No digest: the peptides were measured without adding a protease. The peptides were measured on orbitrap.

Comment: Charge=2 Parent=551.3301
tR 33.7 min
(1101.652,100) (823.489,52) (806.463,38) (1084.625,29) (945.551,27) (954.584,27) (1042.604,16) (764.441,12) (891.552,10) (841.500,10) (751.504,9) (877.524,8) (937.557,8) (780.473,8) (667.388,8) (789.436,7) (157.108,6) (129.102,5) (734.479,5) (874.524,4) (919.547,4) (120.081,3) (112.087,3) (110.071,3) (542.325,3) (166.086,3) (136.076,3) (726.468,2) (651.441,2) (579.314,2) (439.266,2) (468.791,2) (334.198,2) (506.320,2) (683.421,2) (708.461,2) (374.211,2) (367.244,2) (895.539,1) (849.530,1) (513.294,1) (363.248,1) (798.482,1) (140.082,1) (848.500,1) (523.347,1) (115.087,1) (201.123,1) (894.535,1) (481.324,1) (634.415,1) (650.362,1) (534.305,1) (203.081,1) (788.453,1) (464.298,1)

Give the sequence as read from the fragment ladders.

Precursor record: m/z 551.3301 | charge 2+ | neutral mass 1100.646 Da.

The y series goes from the C-terminus, and its starting value is water plus a proton (19.018):
y1 166.086: +147.068 = F
y(n) 579.314: +413.228 = an unresolved gap
y(n) 848.500: +269.186 = tentatively L/I + R, order unknown
y(n) 945.551: +97.051 = P
From the last y ion to the intact peptide (MH+): 156.10 = R

b series (read from the N-terminus; start 1.007, a proton):
b(n) 367.244: +366.237 = an unresolved gap
b(n) 523.347: +156.103 = R
b(n) 651.441: +128.094 = K
b(n) 708.461: +57.020 = G
b(n) 823.489: +115.028 = D
Delta (MH+ - H2O - last b): 260.15 = tentatively F + L/I, order unknown

b 367.244 plus y 848.500 differs from the neutral mass plus two protons by 113.08 = L/I
b 823.489 plus y 166.086 differs from the neutral mass plus two protons by 113.09 = L/I

RPIRKGDIF is the matched peptide, and its calculated mass is 1100.645 Da. The mass differences alone cannot distinguish L from I.

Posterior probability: 0.99
Interpreted peaks:
* 1101.652 = precursor
* 823.489 = b7
* 806.463 = b7-NH3
* 945.551 = y8
* 667.388 = int PIRKGD
* 919.547 = b8-NH3
* 120.081 = imm(F)
* 112.087 = imm(R-NH3)
* 542.325 = precursor-H2O++
* 166.086 = y1
* 651.441 = b5
* 579.314 = y5
* 468.791 = b8++
* 506.320 = b4-NH3
* 708.461 = b6
* 367.244 = b3
* 848.500 = y7
* 523.347 = b4
* 634.415 = b5-NH3